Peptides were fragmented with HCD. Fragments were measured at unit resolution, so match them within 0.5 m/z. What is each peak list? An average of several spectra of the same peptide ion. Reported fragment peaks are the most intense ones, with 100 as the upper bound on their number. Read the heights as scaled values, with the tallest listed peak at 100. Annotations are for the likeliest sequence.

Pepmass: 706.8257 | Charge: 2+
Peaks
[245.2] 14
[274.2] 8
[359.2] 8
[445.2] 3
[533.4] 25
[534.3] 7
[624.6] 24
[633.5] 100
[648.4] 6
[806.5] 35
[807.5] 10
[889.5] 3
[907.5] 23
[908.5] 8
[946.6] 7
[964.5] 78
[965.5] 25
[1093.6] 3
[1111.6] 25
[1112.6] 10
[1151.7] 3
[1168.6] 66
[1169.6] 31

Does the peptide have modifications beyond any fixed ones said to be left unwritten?
No, none.

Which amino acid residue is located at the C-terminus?
R, that is, arginine.

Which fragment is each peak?
533.4  y4
648.4  y5 +D
806.5  y7 +TG
907.5  y8 +T
964.5  y9 +G
1111.6  y10 +F
1168.6  y11 +G
633.5  y12++ +P
245.2  b2 +FP
889.5  y8-H2O
445.2  y8-H2O++
946.6  y9-H2O
1093.6  y10-H2O
1151.7  y11-NH3
624.6  y12-H2O++
274.2  a3
534.3  y4 iso1
807.5  y7 iso1
908.5  y8 iso1
965.5  y9 iso1
1112.6  y10 iso1
1169.6  y11 iso1

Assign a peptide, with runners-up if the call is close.
1. FPGFGTTGDEQTR | 99%

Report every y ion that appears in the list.
y4, y5, y7, y8, y9, y10, y11 and y12.

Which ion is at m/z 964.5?
mz=964.5; ion=y9; description=the last 9 residues (GTTGDEQTR), charge 1+